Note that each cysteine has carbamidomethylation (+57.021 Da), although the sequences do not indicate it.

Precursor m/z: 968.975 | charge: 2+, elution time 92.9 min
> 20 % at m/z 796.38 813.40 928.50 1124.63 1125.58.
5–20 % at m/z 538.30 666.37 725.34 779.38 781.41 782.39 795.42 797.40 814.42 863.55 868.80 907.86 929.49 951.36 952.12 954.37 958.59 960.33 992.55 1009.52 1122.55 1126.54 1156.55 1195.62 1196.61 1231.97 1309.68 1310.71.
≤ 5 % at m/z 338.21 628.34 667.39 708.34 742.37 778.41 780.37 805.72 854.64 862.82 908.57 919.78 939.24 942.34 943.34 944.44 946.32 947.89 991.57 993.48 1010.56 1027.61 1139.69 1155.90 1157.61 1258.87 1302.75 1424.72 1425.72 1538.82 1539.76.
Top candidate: VLDANDNAPVFN(deam)QSLYR
Match confidence: 0.70
Close rivals: VLDANDNAPVFNQ(deam)SLYR (0.30)
The doubt is over which residue is modified.
From protein: Protocadherin gamma-C3 (PCDHGC3, Q9UN70); Location: 234-250; Species: Homo sapiens
Interpreted peaks, taking the likeliest candidate:
1124.63 y9
1125.58 y9+i
928.50 y7
796.38 b8-17
813.40 b8
781.41 y6
929.49 y7+i
1195.62 y10
797.40 b8-17+i
814.42 b8+i
1156.55 b11
1310.71 y11+i
1309.68 y11
666.37 y5
782.39 y6+i
725.34 b7-17
538.30 y4
992.55 b10-17
795.42 b8-18
1425.72 y12+i
1424.72 y12
338.21 y2
1157.61 b11+i
1139.69 b11-17
667.39 y5+i
993.48 b10-17+i
1027.61 y8
628.34 b6
1538.82 y13
742.37 b7
991.57 b10-18

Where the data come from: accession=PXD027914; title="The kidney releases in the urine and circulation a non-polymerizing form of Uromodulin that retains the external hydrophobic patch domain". The sample is from Homo sapiens. Recorded for this sample: method: Orbitrap Fusion Lumos, trypsin digest, CID. For digestion, trypsin was used. Fragmented by CID. Fragment masses are of low resolution, good to about 0.5 m/z.